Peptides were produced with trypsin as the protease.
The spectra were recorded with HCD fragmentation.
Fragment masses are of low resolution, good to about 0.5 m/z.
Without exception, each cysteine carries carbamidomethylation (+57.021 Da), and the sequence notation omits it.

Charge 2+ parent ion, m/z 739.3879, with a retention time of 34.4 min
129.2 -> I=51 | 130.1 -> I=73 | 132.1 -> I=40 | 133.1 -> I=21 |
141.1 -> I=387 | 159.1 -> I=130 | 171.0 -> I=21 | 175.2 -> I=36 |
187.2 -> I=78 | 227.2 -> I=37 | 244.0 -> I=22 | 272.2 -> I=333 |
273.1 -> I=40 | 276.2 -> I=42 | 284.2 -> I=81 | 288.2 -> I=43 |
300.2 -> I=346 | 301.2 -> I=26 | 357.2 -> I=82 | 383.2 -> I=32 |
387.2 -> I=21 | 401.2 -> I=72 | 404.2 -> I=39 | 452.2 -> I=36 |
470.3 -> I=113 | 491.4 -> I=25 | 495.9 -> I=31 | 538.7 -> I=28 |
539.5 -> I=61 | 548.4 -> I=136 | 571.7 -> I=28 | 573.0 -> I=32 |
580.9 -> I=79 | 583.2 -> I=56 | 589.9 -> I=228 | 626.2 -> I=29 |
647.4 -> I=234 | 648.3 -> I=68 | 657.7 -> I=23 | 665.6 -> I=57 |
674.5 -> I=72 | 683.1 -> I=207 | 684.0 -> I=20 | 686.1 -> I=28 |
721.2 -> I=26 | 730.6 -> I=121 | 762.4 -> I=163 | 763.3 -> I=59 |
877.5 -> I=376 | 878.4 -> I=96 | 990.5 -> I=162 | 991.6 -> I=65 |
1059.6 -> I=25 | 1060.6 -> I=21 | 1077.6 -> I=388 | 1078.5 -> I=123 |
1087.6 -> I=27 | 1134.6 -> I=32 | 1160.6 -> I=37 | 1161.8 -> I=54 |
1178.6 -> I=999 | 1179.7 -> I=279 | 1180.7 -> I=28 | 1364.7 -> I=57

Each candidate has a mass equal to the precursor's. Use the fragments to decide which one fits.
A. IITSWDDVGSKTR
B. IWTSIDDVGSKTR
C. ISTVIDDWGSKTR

(B)
Match counts for b and y ions: 12 for A, 18 for B and 10 for C.

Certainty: very high
Fragment annotation: 1178.6 (y11); 1077.6 (y10); 877.5 (y8); 300.2 (b2); 272.2 (a2); 1179.7 (y11 iso1); 647.4 (y6); 589.9 (y11^2); 683.1 (y12^2); 762.4 (y7); 990.5 (y9); 548.4 (y5); 159.1 (immonium W); 1078.5 (y10 iso1); 730.6 (prec-H2O^2); 470.3 (b4-H2O); 878.4 (y8 iso1); 401.2 (b3); 648.3 (y6 iso1); 991.6 (y9 iso1); 539.5 (y10^2); 763.3 (y7 iso1); 1364.7 (y12); 583.2 (b5-H2O); 276.2 (y2); 404.2 (y3); 1160.6 (y11-H2O); 175.2 (y1); 383.2 (b3-H2O); 495.9 (y9^2); 1059.6 (y10-H2O); 491.4 (y4); 387.2 (y3-NH3)